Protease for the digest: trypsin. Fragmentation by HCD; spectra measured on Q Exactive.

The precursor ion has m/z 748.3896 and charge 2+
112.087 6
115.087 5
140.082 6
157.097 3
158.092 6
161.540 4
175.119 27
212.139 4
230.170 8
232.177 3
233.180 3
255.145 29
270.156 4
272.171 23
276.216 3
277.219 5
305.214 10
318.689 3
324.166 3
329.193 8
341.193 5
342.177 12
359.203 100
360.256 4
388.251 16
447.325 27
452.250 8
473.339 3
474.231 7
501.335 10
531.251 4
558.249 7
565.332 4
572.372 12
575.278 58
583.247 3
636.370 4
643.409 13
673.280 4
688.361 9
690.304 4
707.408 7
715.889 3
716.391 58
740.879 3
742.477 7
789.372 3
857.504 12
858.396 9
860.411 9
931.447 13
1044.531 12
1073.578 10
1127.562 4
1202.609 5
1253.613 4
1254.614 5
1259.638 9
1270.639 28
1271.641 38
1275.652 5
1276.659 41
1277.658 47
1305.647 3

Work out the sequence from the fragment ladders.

The neutral mass is 1494.765 Da for the 2+ precursor at m/z 748.3896.

The y series goes from the C-terminus, and its starting value is water plus a proton (19.018):
y1 175.119: +156.101 = R
y2 272.171: +97.052 = P
y3 359.203: +87.032 = S
y4 474.231: +115.028 = D
y5 575.278: +101.047 = T
y6 690.304: +115.026 = D
y7 789.372: +99.068 = V
y8 860.411: +71.039 = A
y9 931.447: +71.036 = A
y10 1044.531: +113.084 = L/I
The last y ion falls 451.24 short of MH+, which corresponds to M(+15.99) with the terminal +304.21

b ladder (N-terminus first), start = proton (1.007):
b1 452.250: +451.243 = M(+15.99) with the terminal +304.21
b2 565.332: +113.082 = L/I
b3 636.370: +71.038 = A
b4 707.408: +71.038 = A

Match = [TMTpro]-M[Oxidation]IAAVDTDSPR, mass (calc.) = 1494.767 Da. Telling L from I takes more than these masses.

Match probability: 99%
Ions assigned:
R-NH3 immonium: 112.087
y1-NH3: 158.092
y1: 175.119
y2-NH3: 255.145
y2: 272.171
cleaved tag: 305.214
y3-H2O: 341.193
y3-NH3: 342.177
y3: 359.203
b1: 452.250
y4: 474.231
b2-CH4SO: 501.335
y5-NH3: 558.249
b2: 565.332
b3-CH4SO: 572.372
y5: 575.278
b3: 636.370
b4-CH4SO: 643.409
y6-NH3: 673.280
y6: 690.304
b4: 707.408
precursor-CH4SO++: 716.391
b5-CH4SO: 742.477
y7: 789.372
b6-CH4SO: 857.504
y8: 860.411
y9: 931.447
y10: 1044.531
b8-CH4SO: 1073.578